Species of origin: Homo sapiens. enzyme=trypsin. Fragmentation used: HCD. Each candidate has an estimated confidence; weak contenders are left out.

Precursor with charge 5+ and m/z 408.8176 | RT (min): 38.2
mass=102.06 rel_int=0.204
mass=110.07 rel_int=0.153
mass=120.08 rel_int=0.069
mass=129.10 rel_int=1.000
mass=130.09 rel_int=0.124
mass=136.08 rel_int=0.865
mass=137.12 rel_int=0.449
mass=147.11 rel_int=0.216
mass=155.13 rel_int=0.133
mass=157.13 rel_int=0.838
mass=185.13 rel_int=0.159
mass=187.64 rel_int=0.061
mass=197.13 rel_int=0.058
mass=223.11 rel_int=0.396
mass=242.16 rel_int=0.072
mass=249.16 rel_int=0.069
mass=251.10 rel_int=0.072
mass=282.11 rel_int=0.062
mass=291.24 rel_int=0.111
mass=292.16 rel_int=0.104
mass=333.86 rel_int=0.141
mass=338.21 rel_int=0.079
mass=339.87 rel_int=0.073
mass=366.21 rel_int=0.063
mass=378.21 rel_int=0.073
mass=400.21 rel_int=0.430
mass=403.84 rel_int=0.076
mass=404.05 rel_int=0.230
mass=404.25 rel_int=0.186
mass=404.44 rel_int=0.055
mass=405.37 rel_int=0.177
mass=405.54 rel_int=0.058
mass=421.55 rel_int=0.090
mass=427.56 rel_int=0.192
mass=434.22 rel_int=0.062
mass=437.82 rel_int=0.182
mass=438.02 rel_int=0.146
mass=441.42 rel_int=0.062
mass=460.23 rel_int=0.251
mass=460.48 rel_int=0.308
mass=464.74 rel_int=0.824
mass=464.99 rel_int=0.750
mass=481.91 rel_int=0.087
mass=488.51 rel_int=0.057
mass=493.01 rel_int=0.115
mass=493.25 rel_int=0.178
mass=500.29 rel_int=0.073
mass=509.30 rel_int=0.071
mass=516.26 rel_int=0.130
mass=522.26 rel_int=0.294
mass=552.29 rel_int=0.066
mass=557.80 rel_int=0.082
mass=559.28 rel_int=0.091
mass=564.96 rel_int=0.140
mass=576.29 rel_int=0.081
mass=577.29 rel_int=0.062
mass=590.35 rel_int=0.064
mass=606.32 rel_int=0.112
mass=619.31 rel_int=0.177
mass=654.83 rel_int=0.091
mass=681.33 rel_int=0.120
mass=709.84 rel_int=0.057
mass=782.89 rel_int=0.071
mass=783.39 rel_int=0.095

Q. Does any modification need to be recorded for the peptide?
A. Negative.

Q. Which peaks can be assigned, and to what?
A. 147.11 y1 +K, 187.64 y3²⁺ +VK, 509.30 y8²⁺, 339.87 y8³⁺, 378.21 y9³⁺ +D, 493.25 y12³⁺ +SEE, 782.89 y13²⁺ +S, 522.26 y13³⁺, 564.96 y14³⁺ +K, 619.31 y15³⁺ +Y, 185.13 b2 +AI, 129.10 y1-H2O, 130.09 y1-NH3, 157.13 a2, 102.06 Imm-E, 136.08 Imm-Y, 783.39 y13²⁺+i

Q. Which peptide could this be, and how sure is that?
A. AIYKSSEEDKKEEEVKK
Confidence: secure, 99%

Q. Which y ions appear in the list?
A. y1, y3, y8, y9, y12, y13, y14 and y15.

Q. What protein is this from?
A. General vesicular transport factor p115 (USO1, O60763), residues 627 to 643.

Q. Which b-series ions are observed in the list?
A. b2.

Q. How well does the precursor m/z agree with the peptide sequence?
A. The calculated m/z is 408.8157, so the error is +4.6 ppm.